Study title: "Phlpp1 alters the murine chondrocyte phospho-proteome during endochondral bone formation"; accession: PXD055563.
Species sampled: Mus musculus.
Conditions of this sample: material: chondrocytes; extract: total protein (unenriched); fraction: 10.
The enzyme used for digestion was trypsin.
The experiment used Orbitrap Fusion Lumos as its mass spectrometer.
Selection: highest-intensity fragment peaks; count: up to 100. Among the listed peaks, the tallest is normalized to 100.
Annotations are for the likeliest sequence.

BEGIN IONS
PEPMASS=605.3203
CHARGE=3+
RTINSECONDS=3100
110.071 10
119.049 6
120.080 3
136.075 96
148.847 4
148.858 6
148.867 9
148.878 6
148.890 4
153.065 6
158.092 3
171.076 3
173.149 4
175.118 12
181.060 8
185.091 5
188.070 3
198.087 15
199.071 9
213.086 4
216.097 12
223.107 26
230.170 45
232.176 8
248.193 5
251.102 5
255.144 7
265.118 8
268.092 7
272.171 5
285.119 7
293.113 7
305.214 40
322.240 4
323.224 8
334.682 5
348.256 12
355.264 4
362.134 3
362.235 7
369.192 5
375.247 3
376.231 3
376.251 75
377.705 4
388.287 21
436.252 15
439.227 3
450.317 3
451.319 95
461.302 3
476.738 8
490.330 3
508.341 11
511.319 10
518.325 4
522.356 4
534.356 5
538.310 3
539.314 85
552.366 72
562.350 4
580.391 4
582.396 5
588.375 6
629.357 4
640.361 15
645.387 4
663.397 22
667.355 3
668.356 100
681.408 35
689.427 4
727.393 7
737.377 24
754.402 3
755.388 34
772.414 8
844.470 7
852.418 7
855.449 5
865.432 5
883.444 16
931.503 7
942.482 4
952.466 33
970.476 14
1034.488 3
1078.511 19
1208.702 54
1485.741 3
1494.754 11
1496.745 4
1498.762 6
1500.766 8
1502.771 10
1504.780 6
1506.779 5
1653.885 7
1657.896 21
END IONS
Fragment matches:
451.32 y1
552.37 y2
681.41 y3
844.47 y4
931.50 y5
376.25 b1
539.31 b2
668.36 b3
755.39 b4
883.44 b5
970.48 b6
534.36 y2-H2O
663.40 y3-H2O
737.38 b4-H2O
865.43 b5-H2O
952.47 b6-H2O
348.26 a1
511.32 a2
640.36 a3
727.39 a4
855.45 a5
942.48 a6
198.09 internal-SQ-H2O
216.10 internal-SQ
223.11 internal-SY-CO
251.10 internal-SY
265.12 internal-YE-CO
293.11 internal-YE
136.08 imm(Y)
305.21 cleaved tag
Candidate: [TMTpro]-AYESQSYETK[TMTpro]
Conf.: near certain
Mods: a TMTpro tag on the N-terminus and a TMTpro tag on K10 | Formula: C68[13C]14H126N14[15N]4O27 | Error: -0.0 ppm | Matched intensity: 63% | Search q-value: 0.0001 | Order not fixed by the main ion series: none